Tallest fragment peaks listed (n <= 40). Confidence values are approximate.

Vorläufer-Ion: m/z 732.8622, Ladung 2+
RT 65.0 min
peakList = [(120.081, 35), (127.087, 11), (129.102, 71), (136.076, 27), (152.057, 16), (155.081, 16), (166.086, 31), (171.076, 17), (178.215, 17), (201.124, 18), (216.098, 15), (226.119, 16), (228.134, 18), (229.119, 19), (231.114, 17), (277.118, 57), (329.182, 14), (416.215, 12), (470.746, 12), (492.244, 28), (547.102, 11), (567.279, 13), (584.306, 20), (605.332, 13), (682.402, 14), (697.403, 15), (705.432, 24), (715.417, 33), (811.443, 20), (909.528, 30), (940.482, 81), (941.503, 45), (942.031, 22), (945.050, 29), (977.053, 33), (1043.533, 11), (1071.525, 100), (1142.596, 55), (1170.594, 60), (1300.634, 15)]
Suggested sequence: LRNVQAEEMVEF
Certainty: firm
Calculated monoisotopic mass: 1463.7079 Da | Intensity explained: 43% | Bonds covered: 6 of 11 | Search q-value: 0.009 | From protein: ATP synthase F(1) complex subunit alpha, mitochondrial (ATP5F1A, P25705) | Location: 87-98 | Precursor neutral mass: 1463.710 Da | Residues whose order the peaks leave open: L1-A6
Annotated peaks:
120.08 imm F
166.09 y1
277.12 y2-H2O
470.75 b8(2+)
682.40 b6
811.44 b7
940.48 b8
1043.53 a9
1071.53 b9
1142.60 a10
1170.59 b10

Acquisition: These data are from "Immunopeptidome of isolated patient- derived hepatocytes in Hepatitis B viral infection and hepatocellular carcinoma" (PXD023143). The sample under study is from Homo sapiens. Sample details: extract: HLA-I bound peptides (immunoprecipitation). The peptides were analyzed without enzymatic digestion. Setup: Orbitrap Fusion Lumos, HCD.